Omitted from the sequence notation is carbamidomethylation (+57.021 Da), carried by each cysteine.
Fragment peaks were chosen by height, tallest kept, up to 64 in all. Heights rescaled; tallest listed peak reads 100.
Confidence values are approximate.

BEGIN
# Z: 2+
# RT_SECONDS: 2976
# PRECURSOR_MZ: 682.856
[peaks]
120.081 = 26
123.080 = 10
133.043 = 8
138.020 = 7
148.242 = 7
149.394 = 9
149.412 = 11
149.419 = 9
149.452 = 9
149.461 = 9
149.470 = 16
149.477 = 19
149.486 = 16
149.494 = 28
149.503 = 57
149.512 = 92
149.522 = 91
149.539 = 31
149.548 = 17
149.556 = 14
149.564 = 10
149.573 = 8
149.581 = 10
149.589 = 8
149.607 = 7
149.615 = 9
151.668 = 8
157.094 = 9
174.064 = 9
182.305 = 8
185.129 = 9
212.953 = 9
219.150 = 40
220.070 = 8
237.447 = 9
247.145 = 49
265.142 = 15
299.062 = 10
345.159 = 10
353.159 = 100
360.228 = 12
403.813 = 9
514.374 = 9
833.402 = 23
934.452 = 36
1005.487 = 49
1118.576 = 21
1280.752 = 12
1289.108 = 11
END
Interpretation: FVIATGNEDGTIK, probability 0.90
Modifications: none; Formula: C60H97N15O21; Explained intensity: 25%; Bonds covered: 4 of 12; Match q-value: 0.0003; From protein: Periodic tryptophan protein 2, putative (PBANKA_1227900, A0A509AUN7); Residues: 473-485; Observed mass: 1363.697 Da
Ion assignments:
833.402 y8
934.452 y9
1005.487 y10
1118.576 y11
247.145 b2
360.228 b3
219.150 a2
120.081 Imm-F

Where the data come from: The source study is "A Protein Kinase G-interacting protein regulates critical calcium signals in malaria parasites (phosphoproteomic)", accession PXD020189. Sample species: Plasmodium berghei ANKA. The sample: strain: ANKA. The protease used was trypsin. Data acquired on Orbitrap Fusion Lumos.